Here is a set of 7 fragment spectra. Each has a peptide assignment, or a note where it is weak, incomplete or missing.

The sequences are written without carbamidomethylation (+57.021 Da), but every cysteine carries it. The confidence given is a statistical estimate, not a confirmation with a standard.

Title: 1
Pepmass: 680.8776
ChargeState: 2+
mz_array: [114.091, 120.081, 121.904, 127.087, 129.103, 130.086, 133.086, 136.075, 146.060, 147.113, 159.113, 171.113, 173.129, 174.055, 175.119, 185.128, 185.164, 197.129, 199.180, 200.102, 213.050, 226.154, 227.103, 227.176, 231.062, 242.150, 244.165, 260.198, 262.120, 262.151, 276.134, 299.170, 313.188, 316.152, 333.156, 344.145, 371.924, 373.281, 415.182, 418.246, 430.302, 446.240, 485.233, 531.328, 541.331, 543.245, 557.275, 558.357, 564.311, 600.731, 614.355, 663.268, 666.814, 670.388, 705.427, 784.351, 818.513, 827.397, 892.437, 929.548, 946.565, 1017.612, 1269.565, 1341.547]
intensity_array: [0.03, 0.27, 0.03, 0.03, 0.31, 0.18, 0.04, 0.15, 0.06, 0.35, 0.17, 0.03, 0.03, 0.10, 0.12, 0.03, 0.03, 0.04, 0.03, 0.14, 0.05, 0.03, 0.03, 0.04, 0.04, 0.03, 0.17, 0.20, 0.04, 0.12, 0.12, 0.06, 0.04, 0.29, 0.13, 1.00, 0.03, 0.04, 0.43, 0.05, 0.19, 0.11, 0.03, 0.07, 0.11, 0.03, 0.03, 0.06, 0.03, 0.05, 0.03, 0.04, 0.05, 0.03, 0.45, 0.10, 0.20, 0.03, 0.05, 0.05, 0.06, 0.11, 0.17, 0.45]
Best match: (+27.99)-SDLAQIFQGLLK
Estimated probability: 90%
Calculated mass: 1359.7398 Da
Intensity explained: 68%
Residues the ladder does not order: S1-D2
Labelled peaks: 120.08 imm(F), 129.10 y(1)-H2O, 130.09 y(1)-NH3, 147.11 y(1), 171.11 int(GL), 185.13 int(LA), 199.18 int(LL-CO), 200.10 int(AQ), 213.05 b(2)-H2O, 227.18 int(LL), 231.06 b(2), 242.15 int(QI), 260.20 y(2), 276.13 int(FQ), 299.17 int(QGL), 313.19 int(LAQ), 316.15 a(3), 333.16 int(FQG), 344.15 b(3), 373.28 y(3), 415.18 b(4), 430.30 y(4), 446.24 int(IFQG), 541.33 y(5)-NH3, 543.25 b(5), 558.36 y(5), 614.36 y(11)-H2O++, 705.43 y(6), 818.51 y(7), 929.55 y(8)-NH3, 946.57 y(8), 1017.61 y(9)

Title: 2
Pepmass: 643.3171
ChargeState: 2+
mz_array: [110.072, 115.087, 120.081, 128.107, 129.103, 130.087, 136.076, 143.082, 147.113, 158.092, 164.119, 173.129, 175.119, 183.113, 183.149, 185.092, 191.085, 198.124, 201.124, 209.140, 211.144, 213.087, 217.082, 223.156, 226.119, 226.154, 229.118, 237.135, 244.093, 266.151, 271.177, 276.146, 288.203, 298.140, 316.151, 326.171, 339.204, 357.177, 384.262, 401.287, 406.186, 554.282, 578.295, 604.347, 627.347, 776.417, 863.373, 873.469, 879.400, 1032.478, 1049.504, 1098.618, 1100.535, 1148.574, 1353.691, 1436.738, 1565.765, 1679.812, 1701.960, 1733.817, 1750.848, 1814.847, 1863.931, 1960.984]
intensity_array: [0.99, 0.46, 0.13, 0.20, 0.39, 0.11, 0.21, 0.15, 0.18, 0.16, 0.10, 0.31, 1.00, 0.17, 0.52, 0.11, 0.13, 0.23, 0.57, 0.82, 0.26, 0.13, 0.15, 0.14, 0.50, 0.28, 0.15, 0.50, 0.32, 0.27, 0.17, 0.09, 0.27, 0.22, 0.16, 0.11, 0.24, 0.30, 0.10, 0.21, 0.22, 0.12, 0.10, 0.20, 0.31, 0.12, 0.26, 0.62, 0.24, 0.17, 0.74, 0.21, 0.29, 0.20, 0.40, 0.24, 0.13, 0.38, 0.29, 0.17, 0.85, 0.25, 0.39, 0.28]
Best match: HVGISALSDACR
Estimated probability: 75%
Labelled peaks: 110.07 imm(H), 158.09 y(1)-NH3, 175.12 y(1), 209.14 a(2), 237.14 b(2), 276.15 b(3)-H2O, 298.14 int(LSD-H2O), 316.15 int(LSD), 406.19 y(3), 879.40 y(8), 1032.48 y(10)-NH3, 1049.50 y(10), 1148.57 y(11)

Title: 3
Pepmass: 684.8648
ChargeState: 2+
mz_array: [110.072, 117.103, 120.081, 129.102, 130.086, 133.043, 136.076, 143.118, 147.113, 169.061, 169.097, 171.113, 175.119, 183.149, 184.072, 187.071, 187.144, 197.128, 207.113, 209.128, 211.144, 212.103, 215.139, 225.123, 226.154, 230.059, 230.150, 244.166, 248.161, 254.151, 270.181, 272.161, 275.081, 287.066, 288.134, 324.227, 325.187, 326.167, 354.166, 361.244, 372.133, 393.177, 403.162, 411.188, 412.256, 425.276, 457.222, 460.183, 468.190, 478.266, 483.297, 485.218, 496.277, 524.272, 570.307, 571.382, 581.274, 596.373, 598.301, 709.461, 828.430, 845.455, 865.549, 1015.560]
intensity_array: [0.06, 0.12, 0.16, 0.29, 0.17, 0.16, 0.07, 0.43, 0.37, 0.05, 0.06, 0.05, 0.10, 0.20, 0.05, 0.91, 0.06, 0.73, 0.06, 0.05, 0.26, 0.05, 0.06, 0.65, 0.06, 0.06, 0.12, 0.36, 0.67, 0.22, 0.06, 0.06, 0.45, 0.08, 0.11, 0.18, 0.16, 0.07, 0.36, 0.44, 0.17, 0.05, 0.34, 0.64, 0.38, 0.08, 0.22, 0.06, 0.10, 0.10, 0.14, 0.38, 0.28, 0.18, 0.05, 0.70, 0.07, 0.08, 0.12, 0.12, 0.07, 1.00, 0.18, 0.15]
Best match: E(-18.01)LEGICNPIITK
Estimated probability: 75%
Other candidates: ELE(-18.01)GICNPIITK, probability 10%
Labelled peaks for the first candidate: 129.10 y(1)-H2O, 130.09 y(1)-NH3, 133.04 imm(C(cam)), 143.12 int(GI-CO), 147.11 y(1), 169.06 int(EG-H2O), 171.11 int(GI), 183.15 int(PI-CO), 187.07 int(EG), 187.14 int(IT-CO), 197.13 a(2), 207.11 b(2)-H2O, 211.14 int(PI), 212.10 int(NP), 215.14 int(IT), 225.12 b(2), 230.15 y(2)-H2O, 248.16 y(2), 275.08 int(CN), 324.23 int(PII), 325.19 int(NPI), 354.17 b(3), 361.24 y(3), 372.13 int(CNP), 393.18 b(4)-H2O, 411.19 b(4), 425.28 int(PIIT), 460.18 int(EGIC), 485.22 int(ICNP), 496.28 a(5), 524.27 b(5), 571.38 y(5), 828.43 y(7)-NH3, 845.46 y(7), 1015.56 y(9)

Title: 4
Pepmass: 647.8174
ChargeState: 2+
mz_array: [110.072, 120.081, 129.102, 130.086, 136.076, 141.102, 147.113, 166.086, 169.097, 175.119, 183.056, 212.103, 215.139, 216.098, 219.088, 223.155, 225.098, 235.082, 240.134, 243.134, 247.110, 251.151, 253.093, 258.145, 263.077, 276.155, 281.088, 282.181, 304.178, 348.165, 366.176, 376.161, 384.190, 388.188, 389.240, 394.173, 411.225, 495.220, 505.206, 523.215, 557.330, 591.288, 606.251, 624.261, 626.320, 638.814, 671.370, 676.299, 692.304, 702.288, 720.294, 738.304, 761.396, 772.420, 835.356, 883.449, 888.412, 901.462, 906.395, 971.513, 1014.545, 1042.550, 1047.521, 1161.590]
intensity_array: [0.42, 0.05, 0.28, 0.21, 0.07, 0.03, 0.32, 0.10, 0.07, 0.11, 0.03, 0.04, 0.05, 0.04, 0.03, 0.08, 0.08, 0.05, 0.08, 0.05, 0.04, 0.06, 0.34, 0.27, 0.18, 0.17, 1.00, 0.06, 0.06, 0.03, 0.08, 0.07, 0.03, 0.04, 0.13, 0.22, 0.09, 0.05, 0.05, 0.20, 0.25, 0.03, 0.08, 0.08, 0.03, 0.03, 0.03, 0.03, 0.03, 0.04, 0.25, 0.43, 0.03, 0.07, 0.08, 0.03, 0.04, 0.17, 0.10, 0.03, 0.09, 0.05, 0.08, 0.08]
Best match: (+27.99)-DHLETNPALEK
Estimated probability: 90%
Calculated mass: 1293.6201 Da
Intensity explained: 83%
Protein match: 60S acidic ribosomal protein P0 (LOC118262435, Q8WQJ2)
Protein positions: 67-77
Taxon: Spodoptera frugiperda
Residues the ladder does not order: D1-H2
Labelled peaks: 110.07 imm(H), 129.10 y(1)-H2O, 130.09 y(1)-NH3, 141.10 int(PA-CO), 147.11 y(1), 169.10 int(PA), 212.10 int(NP), 215.14 int(LE-CO), 216.10 int(TN), 223.16 int(HL-CO), 243.13 int(LE), 251.15 int(HL), 253.09 a(2), 258.15 y(2)-H2O, 263.08 b(2)-H2O, 276.16 y(2), 281.09 b(2), 282.18 int(PAL), 366.18 a(3), 376.16 b(3)-H2O, 384.19 int(TNPA), 389.24 y(3), 394.17 b(3), 411.23 int(PALE), 495.22 a(4), 505.21 b(4)-H2O, 523.22 b(4), 557.33 y(5), 606.25 b(5)-H2O, 624.26 b(5), 638.81 prec-H2O++, 671.37 y(6), 720.29 b(6)-H2O, 738.30 b(6), 772.42 y(7), 835.36 b(7), 883.45 y(8)-H2O, 901.46 y(8), 906.40 b(8), 1014.55 y(9)

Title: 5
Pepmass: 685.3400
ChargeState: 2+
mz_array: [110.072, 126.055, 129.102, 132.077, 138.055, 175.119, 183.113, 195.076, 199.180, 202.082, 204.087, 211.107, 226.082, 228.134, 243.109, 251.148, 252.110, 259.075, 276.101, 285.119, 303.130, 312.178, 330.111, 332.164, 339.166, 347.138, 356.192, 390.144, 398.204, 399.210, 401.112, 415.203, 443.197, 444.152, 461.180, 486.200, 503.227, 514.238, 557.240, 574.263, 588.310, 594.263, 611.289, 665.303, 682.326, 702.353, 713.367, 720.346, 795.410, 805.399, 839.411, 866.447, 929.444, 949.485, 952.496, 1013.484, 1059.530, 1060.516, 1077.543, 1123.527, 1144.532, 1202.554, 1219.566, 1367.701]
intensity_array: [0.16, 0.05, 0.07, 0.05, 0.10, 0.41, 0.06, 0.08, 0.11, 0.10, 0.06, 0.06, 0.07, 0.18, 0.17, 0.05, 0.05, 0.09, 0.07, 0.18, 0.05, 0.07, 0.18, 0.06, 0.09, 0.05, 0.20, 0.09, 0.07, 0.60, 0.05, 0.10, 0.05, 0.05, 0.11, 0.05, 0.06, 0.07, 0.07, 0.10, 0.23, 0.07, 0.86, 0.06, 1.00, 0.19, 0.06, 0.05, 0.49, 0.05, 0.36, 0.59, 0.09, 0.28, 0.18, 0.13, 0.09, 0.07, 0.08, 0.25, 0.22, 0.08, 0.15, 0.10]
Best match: INQM(+15.99)AIAPDSHR selected as M+1
Estimated probability: 99%
Calculated mass: 1367.6616 Da
Intensity explained: 64%
Residues the ladder does not order: I1-N2
Labelled peaks: 110.07 imm(H), 175.12 y(1), 211.11 b(2)-NH3, 228.13 b(2), 243.11 int(NQ), 276.10 int(QM(+15.99)), 312.18 y(2), 332.16 int(M(+15.99)AI), 339.17 b(3)-NH3, 347.14 int(QM(+15.99)A), 356.19 b(3), 390.14 int(NQM(+15.99)), 399.21 y(3), 461.18 int(NQM(+15.99)A), 486.20 b(4)-NH3, 503.23 b(4), 514.24 y(4), 557.24 b(5)-NH3, 574.26 b(5), 594.26 y(5)-NH3, 611.29 y(5), 665.30 y(6)-NH3, 682.33 y(6), 795.41 y(7), 866.45 y(8), 949.49 y(9)-CH4SO, 1013.48 y(9), 1077.54 y(10)-CH4SO, 1123.53 y(10)-H2O

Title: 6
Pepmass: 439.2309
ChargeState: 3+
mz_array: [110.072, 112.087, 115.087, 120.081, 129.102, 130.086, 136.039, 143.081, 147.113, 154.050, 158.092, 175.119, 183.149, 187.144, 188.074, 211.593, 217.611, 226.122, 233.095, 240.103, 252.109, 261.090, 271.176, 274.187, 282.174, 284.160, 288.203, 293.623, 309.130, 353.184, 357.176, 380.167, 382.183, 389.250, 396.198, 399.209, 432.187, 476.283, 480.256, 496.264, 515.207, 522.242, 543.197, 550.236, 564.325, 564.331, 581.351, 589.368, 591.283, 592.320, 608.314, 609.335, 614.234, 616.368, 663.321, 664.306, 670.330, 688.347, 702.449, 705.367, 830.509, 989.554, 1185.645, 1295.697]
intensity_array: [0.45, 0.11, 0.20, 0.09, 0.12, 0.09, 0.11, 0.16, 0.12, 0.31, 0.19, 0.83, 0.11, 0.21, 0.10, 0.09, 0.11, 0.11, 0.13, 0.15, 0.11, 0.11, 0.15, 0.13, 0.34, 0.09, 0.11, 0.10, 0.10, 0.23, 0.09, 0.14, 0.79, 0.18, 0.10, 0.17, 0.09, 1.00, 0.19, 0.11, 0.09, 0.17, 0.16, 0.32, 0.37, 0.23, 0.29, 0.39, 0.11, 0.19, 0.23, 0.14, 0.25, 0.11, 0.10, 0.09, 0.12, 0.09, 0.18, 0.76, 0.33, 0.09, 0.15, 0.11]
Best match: SM(+15.99)GGHGALISTLR
Estimated probability: 95%
Calculated mass: 1314.6714 Da
Intensity explained: 38%
Termini: one end was not made by the enzyme
Residues the ladder does not order: S1-H5
Labelled peaks: 110.07 imm(H), 112.09 imm(R-NH3), 158.09 y(1)-NH3, 175.12 y(1), 252.11 int(GGH), 271.18 y(2)-NH3, 288.20 y(2), 309.13 int(GGHG), 389.25 y(3), 476.28 y(4), 543.20 b(6), 550.24 b(7)-CH4SO, 589.37 y(5), 614.23 b(7), 663.32 b(8)-CH4SO, 702.45 y(6), 830.51 y(8)

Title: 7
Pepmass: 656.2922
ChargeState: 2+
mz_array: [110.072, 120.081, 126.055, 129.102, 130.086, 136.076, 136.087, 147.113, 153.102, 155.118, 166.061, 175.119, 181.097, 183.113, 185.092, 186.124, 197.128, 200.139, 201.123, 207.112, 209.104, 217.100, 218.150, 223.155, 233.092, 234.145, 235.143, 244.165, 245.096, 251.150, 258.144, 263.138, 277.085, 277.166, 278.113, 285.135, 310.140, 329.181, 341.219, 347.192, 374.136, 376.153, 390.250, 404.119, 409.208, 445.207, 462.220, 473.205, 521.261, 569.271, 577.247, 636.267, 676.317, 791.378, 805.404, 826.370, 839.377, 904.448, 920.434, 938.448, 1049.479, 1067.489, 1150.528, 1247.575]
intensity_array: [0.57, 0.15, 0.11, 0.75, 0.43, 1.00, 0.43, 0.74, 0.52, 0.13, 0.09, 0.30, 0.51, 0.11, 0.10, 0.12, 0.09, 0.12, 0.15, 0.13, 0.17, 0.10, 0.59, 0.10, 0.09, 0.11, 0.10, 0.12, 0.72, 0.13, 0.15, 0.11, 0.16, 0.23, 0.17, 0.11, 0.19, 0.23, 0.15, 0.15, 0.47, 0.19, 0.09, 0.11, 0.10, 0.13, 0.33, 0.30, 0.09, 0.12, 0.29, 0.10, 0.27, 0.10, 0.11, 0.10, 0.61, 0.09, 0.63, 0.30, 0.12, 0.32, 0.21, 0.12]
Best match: PM(+15.99)EVYVDDEAK
Estimated probability: 95%
Calculated mass: 1310.5700 Da
Intensity explained: 66%
Protein match: RNA helicase (LOC118274820, A0A2H1VKS8)
Protein positions: 244-254
Taxon: Spodoptera frugiperda
Termini: one end was not made by the enzyme
Residues the ladder does not order: P1-M2
Labelled peaks: 129.10 y(1)-H2O, 130.09 y(1)-NH3, 136.08 imm(Y), 147.11 y(1), 181.10 b(2)-CH4SO, 200.14 y(2)-H2O, 201.12 y(2)-NH3, 217.10 a(2), 218.15 y(2), 235.14 int(VY-CO), 245.10 b(2), 263.14 int(VY), 277.09 int(M(+15.99)E), 310.14 b(3)-CH4SO, 329.18 y(3)-H2O, 347.19 y(3), 374.14 b(3), 376.15 int(M(+15.99)EV), 409.21 b(4)-CH4SO, 462.22 y(4), 473.21 b(4), 577.25 y(5), 636.27 b(5), 676.32 y(6), 839.38 y(7), 920.43 y(8)-H2O, 938.45 y(8), 1049.48 y(9)-H2O, 1067.49 y(9), 1150.53 y(10)-CH4SO

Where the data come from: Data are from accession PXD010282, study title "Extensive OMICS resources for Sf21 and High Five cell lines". The study's record names Spodoptera frugiperda and Trichoplusia ni. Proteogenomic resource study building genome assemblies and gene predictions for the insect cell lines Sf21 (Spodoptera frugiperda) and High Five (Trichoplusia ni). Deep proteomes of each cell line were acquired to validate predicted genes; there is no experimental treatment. Digest: trypsin. Fragment m/z values are singly charged equivalents where a charge could be assigned, and as recorded otherwise.